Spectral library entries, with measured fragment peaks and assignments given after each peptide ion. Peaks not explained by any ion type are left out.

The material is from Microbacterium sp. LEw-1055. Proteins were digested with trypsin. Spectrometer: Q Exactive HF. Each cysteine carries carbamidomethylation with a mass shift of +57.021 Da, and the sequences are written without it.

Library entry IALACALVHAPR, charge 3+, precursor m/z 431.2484
• m/z:110.072 rel:395 assignment:H immonium
• m/z:133.043 rel:119 assignment:C(cam) immonium
• m/z:157.134 rel:999 assignment:a2
• m/z:175.119 rel:125 assignment:y1
• m/z:185.128 rel:704 assignment:b2
• m/z:272.172 rel:158 assignment:y2
• m/z:343.208 rel:336 assignment:y3
• m/z:345.159 rel:130 assignment:internal LAC
• m/z:480.268 rel:467 assignment:y4
• m/z:579.337 rel:329 assignment:y5
• m/z:692.415 rel:254 assignment:y6
• m/z:763.453 rel:177 assignment:y7
• m/z:923.487 rel:117 assignment:y8
Certainty: confident, 99%

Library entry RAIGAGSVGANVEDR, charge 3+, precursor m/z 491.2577
• m/z:129.066 rel:156 assignment:internal GA
• m/z:157.097 rel:151 assignment:internal VG
• m/z:175.119 rel:999 assignment:y1
• m/z:186.086 rel:167 assignment:internal AN
• m/z:290.145 rel:569 assignment:y2
• m/z:398.251 rel:224 assignment:b4
• m/z:419.188 rel:480 assignment:y3
• m/z:469.286 rel:167 assignment:b5
• m/z:518.258 rel:147 assignment:y4
• m/z:526.307 rel:238 assignment:b6
• m/z:585.348 rel:550 assignment:a7
• m/z:595.330 rel:578 assignment:b7-H2O
• m/z:613.341 rel:801 assignment:b7
• m/z:632.298 rel:222 assignment:y5
• m/z:703.338 rel:156 assignment:y6
• m/z:743.337 rel:158 assignment:y7-NH3
• m/z:760.359 rel:864 assignment:y7
Certainty: confident, 99%